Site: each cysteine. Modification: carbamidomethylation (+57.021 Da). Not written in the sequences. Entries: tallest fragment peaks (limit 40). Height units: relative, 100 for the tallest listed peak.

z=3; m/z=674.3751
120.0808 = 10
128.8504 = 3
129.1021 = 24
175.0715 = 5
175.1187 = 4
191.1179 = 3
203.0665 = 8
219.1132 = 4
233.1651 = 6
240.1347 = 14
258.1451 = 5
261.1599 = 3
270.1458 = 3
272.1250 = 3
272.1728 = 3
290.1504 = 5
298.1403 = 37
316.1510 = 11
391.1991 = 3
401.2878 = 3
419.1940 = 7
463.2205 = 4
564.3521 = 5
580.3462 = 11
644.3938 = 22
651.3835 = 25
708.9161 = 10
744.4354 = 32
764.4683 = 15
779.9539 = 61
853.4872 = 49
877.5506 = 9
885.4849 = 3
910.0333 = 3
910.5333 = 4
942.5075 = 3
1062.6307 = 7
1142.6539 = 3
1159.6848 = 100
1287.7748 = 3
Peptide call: DSLFAAEKPGQLISYLLR
Assignment confidence: near certain
PTMs: none
Chemical formula: C93H149N23O27
Theoretical neutral mass: 2020.0993 Da
Bond coverage: 14 of 17
From protein: Uncharacterized GMC-type oxidoreductase Rv1279 (Rv1279, P9WMV5)
Precursor neutral mass: 2020.103 Da
Annotated peaks: 1159.6848 y10 | 779.9539 y14 2+ | 853.4872 y15 2+ | 298.1403 b3-H2O | 744.4354 y13 2+ | 651.3835 y5 | 644.3938 y11 2+ | 764.4683 y6 | 240.1347 internal EK-H2O | 316.1510 b3 | 580.3462 y10 2+ | 120.0808 immonium F | 708.9161 y12 2+ | 877.5506 y7 | 203.0665 b2 | 419.1940 internal FAAE | 1062.6307 y9 | 233.1651 internal LF-CO | 290.1504 internal FAA | 175.0715 a2 | 258.1451 internal EK | 564.3521 y4 | 910.5333 y16 2+ isotope | 219.1132 internal FA | 463.2205 b4 | 175.1187 y1 | 261.1599 internal LF | 910.0333 y16 2+ | 1287.7748 y11 | 191.1179 internal FA-CO | 272.1250 internal AAE | 1142.6539 y10-NH3 | 401.2878 y3

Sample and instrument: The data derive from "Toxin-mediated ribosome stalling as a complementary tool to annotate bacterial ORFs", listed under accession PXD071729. This sample is of Mycobacterium tuberculosis H37Rv origin. Proteolytic enzyme: trypsin. Instrument = Orbitrap Eclipse.